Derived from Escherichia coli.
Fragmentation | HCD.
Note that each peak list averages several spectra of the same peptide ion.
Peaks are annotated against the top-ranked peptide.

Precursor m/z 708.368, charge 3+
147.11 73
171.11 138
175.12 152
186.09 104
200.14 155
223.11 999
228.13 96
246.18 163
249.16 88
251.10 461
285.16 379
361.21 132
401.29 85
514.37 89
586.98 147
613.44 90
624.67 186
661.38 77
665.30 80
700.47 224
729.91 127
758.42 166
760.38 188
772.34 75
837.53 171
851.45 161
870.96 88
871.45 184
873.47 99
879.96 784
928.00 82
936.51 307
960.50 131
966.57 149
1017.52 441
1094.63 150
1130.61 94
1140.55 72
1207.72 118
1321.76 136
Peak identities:
175.12: y1 +R
401.29: y3 +LI
514.37: y4 +I
613.44: y5 +V
700.47: y6 +S
837.53: y7 +H
966.57: y8 +E
1094.63: y9 +Q
1207.72: y10 +L
251.10: b2 +SY
871.45: y16-H2O++
928.00: y17-H2O++
223.11: a2
228.13: internal IGG
Proposed sequence: SYIGGEGHN(deam)LQEHSVILIR
Assignment confidence: 0.99
Modifications: deamidation on N9 | Backbone bonds with an ion: 10 of 18 | From protein: Small ribosomal subunit protein uS12 (rpsL, P0A7S3) | Protein's organism: Escherichia coli